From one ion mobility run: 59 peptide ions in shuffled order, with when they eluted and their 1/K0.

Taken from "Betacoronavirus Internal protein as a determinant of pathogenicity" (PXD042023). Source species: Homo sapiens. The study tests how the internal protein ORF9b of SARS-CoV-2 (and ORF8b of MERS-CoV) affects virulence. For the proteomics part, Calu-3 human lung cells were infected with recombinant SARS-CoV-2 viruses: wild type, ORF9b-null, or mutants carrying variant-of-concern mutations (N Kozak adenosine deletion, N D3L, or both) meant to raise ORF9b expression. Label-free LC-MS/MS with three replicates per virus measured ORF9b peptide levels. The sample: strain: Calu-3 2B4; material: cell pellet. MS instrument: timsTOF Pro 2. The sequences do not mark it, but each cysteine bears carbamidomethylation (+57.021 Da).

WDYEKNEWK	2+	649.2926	24.3	0.945
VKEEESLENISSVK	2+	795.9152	24.5	1.032
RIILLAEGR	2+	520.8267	25.9	0.857
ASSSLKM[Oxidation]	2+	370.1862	16.1	0.705
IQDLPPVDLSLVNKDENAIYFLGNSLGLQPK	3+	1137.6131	54.9	1.161
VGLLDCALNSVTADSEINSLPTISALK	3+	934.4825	54.4	1.134
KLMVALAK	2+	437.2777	20.5	0.797
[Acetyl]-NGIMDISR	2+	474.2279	19.4	0.816
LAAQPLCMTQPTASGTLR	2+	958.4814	36.2	1.116
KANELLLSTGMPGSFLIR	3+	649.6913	46.9	0.834
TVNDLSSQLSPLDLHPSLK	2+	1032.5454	42.3	1.263
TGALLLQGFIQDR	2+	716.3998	46.4	0.993
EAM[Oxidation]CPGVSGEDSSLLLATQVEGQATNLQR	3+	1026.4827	44.7	1.197
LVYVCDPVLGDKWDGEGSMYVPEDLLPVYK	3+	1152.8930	52.7	1.067
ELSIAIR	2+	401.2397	30.0	0.743
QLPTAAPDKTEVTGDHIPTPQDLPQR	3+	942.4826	34.8	1.109
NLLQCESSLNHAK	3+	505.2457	31.8	0.809
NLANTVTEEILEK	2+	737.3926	42.7	1.003
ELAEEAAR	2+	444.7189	12.2	0.798
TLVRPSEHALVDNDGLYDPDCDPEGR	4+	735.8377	34.7	0.977
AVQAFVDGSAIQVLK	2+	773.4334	42.7	1.122
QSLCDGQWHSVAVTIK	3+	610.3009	34.5	0.878
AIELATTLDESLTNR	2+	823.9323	42.8	1.123
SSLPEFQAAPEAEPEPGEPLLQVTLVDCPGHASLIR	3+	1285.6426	50.4	1.195
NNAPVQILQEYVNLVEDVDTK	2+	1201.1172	56.9	1.297
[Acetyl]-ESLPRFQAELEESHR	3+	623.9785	33.3	0.894
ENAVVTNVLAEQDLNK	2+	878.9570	37.7	1.087
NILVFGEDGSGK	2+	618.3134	36.3	0.925
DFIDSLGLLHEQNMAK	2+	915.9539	46.1	1.173
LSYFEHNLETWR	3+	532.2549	37.1	0.814
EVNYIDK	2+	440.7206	14.4	0.785
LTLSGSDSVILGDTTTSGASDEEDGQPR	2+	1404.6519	40.4	1.359
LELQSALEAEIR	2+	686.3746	42.5	0.997
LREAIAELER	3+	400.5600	24.2	0.725
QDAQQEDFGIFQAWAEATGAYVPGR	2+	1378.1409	55.1	1.347
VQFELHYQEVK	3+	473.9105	30.4	0.809
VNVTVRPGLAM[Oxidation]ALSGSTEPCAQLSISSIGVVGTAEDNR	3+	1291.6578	46.7	1.203
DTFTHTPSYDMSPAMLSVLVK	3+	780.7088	49.1	0.914
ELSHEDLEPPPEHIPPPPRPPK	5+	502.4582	30.0	0.843
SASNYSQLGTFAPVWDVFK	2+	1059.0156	53.0	1.197
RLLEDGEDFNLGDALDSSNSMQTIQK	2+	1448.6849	44.1	1.403
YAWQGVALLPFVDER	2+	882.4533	52.7	1.100
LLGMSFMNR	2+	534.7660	40.8	0.868
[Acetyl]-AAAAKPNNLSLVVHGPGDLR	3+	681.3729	37.3	0.975
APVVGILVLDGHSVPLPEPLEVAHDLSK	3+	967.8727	52.1	1.114
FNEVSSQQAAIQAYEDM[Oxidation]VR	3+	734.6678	42.3	0.914
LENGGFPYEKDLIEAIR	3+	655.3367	45.1	0.863
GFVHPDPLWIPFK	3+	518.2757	46.7	0.795
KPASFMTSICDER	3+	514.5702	26.8	0.766
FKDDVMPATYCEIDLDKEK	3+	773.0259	35.8	0.994
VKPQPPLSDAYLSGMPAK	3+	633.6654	35.4	0.824
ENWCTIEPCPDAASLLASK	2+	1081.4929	44.8	1.205
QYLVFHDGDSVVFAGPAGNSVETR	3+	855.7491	41.5	0.969
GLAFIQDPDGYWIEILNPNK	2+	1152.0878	55.4	1.280
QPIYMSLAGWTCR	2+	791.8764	45.2	1.023
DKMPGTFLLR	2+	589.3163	50.1	0.907
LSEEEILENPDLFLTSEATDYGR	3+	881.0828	51.9	0.990
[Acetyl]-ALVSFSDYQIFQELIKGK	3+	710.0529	54.7	0.940
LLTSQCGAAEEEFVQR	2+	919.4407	33.3	1.097